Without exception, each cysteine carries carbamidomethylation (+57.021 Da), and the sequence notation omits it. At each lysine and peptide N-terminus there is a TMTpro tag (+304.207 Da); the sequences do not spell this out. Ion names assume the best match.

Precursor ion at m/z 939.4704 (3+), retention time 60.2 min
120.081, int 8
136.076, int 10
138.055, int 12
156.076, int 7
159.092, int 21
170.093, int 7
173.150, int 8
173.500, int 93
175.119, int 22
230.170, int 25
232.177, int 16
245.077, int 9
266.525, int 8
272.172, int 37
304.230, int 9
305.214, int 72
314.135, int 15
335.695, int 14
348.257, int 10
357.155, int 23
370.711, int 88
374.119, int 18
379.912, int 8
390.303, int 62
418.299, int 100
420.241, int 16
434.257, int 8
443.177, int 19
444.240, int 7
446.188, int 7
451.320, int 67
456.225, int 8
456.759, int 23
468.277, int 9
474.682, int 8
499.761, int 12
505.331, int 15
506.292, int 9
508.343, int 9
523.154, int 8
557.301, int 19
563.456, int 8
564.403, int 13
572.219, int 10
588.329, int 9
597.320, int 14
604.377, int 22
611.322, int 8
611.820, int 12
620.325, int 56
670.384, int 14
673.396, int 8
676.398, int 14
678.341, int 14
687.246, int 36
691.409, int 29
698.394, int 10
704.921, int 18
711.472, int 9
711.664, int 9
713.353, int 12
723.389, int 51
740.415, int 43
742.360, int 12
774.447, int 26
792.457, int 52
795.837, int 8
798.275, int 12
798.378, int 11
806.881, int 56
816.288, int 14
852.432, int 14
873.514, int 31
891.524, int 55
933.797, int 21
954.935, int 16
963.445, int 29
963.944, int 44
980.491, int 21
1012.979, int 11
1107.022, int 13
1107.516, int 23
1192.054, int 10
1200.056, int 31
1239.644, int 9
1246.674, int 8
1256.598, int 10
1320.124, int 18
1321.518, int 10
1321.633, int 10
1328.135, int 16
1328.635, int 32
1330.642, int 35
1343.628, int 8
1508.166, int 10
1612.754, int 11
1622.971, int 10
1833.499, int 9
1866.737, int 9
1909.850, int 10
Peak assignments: 175.12 y1 +R; 272.17 y2 +P; 740.42 y6; 370.71 y6^2; 1239.64 y10; 620.33 y10^2; 742.36 y12^2 +ED; 1612.75 y13 +E; 806.88 y13^2; 963.45 y16^2 +PTD; 1012.98 y17^2 +V; 1107.02 y19^2 +ST; 1200.06 y20^2 +W; 418.30 b1 +I; 604.38 b2 +W; 691.41 b3 +S; 792.46 b4 +T; 891.52 b5 +V; 723.39 y6-NH3; 852.43 y7-NH3; 980.49 y8-NH3; 611.32 y10-H2O^2; 954.94 y16-NH3^2; 673.40 b3-H2O; 774.45 b4-H2O; 873.51 b5-H2O; 390.30 a1; 933.80 parent-NH3^3; 245.08 internal-DE; 314.14 internal-PTD; 374.12 internal-DEE; 443.18 internal-PTDE; 572.22 internal-PTDEE; 687.25 internal-PTDEED; 159.09 W immonium; 305.21 cleaved tag; 963.94 y16^2+i; 1107.52 y19^2+i
Ranking:
1. IWSTVPTDEEDEIQEPTNRPR | confident
PTMs: only the fixed ones | Bonds covered: 11 of 20 | Source protein: Ribosome biogenesis protein WDR12 (Wdr12, P61480) | Location: 215-235 | Residues whose order the peaks leave open: P6-D8, E10-D11, E12-E15, P16-R19

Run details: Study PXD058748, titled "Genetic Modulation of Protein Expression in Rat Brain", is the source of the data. The sample material stems from Rattus norvegicus. The sample: material: whole brain. The digestion used trypsin. Spectra were recorded on Orbitrap Fusion using HCD fragmentation.